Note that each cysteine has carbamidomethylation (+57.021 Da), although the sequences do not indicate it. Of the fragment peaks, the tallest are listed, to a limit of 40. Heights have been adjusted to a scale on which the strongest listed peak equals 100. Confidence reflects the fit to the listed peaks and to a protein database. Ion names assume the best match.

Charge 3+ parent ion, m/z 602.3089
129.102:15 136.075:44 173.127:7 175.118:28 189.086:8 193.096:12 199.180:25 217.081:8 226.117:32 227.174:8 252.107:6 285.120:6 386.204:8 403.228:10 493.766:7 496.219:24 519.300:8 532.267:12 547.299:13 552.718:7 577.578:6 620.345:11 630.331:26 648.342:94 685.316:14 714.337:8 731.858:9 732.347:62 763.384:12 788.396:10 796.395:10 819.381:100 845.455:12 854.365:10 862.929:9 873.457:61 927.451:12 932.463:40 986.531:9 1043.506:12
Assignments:
ion	m/z
y1+	175.12
y3+	403.23
y4+	532.27
y6+	732.35
y7+	819.38
y8+	932.46
b4+	547.30
b5+	648.34
b7+	873.46
b8+	986.53
b8++	493.77
y3-NH3+	386.20
y6-H2O+	714.34
y9-NH3+	1043.51
b5-H2O+	630.33
a4+	519.30
a5+	620.35
a7+	845.46
internal SE-CO	189.09
internal SE	217.08
internal PQ	226.12
imm Y	136.08
Matches:
#1 IRNYTPQLSEAEVER: 99%
PTMs: none | Chemical formula: C77H125N23O27 | Calculated mass: 1803.9115 Da | Precursor mass error: -3.7 ppm | Matched intensity: 75% | Bonds covered: 8 of 14 | Stretches of unproven order: I1-Y4, P6-Q7, E10-A11, V13-E14

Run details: Source species: Homo sapiens. Sample conditions: material: urine; method: MStern blot, Q Exactive, 75 min gradient, DDA. Protease used: trypsin. The fragmentation method was HCD.